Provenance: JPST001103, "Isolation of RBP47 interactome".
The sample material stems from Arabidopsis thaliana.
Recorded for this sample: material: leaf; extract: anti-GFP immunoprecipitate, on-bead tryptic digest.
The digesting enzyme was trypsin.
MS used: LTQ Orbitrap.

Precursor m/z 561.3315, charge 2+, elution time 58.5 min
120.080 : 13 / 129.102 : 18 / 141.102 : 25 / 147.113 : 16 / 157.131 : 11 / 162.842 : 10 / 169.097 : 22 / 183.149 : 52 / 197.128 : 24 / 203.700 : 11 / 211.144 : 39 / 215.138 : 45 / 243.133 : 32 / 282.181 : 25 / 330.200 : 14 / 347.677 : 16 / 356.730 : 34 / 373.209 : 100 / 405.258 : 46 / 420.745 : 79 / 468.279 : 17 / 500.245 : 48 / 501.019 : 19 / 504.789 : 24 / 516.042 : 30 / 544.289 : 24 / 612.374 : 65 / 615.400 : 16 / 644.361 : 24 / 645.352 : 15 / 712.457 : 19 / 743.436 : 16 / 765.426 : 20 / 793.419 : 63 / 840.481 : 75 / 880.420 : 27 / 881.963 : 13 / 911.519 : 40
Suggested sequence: LPAPVVATPEK
Confidence in the match: 99%
Not ruled out: none in contention
Molecular formula: C52H88N12O15; Monoisotopic mass: 1120.6492 Da; Precursor error: -0.7 ppm; Share of listed intensity explained: 50%; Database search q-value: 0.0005; Order not fixed by the main ion series: V6-T8, P9-E10
Peak labels:
373.209 y3
420.745 y8(2+)
840.481 y8
183.149 a2
911.519 y9
211.144 b2
141.102 int(PA-28)
282.181 b3
197.128 int(PV)
504.789 y10(2+)
644.361 y6
169.097 int(PA)
129.102 y1-18
468.279 int(PVVAT)
147.113 y1
743.436 y7